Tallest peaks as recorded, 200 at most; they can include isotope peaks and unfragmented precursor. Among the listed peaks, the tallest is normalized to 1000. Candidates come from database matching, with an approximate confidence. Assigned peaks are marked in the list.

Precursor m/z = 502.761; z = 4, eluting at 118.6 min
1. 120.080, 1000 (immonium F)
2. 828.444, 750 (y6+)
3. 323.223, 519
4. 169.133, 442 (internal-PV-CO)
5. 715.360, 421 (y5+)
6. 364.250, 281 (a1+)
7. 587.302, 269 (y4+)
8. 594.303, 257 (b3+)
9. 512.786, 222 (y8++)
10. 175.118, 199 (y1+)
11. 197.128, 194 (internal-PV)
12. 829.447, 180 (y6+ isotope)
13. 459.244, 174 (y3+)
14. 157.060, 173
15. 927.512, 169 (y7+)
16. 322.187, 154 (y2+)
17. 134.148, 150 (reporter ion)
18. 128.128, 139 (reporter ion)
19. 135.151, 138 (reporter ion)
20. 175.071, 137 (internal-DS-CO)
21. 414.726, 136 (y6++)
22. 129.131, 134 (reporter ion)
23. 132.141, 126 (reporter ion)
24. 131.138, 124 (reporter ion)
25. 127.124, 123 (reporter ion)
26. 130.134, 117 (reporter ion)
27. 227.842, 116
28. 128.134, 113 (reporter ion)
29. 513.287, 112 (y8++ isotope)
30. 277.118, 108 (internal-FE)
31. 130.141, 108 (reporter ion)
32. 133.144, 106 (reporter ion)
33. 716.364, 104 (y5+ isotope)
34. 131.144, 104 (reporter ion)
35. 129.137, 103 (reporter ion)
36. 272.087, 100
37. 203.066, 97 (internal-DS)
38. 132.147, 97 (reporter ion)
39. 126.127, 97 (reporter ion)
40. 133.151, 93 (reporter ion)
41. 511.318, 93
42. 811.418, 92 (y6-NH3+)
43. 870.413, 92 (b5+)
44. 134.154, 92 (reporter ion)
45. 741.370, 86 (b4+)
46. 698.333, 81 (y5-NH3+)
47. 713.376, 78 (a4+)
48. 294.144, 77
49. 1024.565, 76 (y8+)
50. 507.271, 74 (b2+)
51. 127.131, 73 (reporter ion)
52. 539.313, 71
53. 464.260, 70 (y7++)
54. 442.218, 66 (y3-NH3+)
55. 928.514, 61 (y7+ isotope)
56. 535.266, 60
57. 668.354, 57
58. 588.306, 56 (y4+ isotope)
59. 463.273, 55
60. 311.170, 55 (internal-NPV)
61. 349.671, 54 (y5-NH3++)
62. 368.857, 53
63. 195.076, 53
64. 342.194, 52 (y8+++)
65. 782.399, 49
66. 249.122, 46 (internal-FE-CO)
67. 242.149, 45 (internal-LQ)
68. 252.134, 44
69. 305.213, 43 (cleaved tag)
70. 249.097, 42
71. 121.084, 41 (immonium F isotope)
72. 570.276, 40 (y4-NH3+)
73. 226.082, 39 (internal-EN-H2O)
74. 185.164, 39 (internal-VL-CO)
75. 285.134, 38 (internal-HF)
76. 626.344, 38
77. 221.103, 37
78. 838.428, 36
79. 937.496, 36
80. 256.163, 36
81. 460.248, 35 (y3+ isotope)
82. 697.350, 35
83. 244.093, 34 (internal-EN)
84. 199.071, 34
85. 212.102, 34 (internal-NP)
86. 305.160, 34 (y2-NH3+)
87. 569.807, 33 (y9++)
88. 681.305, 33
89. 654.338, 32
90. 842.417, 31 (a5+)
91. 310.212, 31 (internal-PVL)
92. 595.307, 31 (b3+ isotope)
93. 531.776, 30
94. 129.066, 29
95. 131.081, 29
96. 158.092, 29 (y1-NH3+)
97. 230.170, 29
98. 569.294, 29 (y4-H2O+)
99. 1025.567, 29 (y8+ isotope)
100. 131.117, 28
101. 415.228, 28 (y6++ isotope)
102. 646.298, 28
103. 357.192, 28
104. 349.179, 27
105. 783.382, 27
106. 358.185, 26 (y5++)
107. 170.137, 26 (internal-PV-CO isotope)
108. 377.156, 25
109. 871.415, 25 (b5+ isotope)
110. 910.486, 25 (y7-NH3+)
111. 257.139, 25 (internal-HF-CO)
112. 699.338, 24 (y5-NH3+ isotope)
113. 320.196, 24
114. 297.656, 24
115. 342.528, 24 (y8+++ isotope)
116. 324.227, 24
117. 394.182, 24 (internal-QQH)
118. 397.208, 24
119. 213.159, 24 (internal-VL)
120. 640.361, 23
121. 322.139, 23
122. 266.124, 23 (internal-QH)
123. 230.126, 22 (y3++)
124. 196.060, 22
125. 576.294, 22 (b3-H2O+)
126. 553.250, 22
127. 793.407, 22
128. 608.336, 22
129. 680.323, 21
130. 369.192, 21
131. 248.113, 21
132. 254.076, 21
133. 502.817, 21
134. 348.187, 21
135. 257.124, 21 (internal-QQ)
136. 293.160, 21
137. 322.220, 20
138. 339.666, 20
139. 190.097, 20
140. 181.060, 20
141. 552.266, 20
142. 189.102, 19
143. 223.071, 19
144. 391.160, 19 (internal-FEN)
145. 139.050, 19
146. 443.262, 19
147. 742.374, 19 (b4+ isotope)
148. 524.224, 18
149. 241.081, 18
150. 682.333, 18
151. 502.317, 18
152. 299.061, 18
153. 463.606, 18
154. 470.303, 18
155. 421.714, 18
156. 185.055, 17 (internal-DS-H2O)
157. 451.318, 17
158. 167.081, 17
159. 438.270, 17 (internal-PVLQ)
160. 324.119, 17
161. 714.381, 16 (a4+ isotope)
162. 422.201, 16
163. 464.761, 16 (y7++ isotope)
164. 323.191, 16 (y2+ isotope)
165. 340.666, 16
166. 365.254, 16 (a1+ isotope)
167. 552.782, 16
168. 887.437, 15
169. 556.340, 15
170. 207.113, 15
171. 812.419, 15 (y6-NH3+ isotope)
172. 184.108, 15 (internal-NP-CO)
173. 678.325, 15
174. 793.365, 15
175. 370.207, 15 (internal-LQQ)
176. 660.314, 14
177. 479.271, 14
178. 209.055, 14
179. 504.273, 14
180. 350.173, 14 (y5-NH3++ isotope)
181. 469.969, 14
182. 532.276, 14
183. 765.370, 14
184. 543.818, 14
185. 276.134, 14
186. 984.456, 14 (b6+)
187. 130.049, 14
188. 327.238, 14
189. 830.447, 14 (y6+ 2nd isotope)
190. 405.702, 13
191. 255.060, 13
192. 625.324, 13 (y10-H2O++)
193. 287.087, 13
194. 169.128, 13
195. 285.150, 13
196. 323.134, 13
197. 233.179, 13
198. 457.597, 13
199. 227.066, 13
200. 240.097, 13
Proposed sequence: (tmtpro)-SDSFENPVLQQHFR - 0.99
PTMs: a TMTpro tag on the N-terminus
Calculated mass: 2007.0135 Da
Matched intensity: 75%
Cleavages seen: 12 of 13
Order taken from the database: S1-D2

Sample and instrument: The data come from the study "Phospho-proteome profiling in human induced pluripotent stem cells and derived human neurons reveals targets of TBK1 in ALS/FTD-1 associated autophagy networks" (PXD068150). The material is from Homo sapiens. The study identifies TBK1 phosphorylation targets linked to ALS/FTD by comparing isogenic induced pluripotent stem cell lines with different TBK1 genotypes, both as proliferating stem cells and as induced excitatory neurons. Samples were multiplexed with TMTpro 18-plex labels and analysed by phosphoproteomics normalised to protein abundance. Experimental condition: method: TMTpro 18-plex, Orbitrap HCD MS2. Proteolysis was carried out with trypsin. Fragment ions were generated by HCD.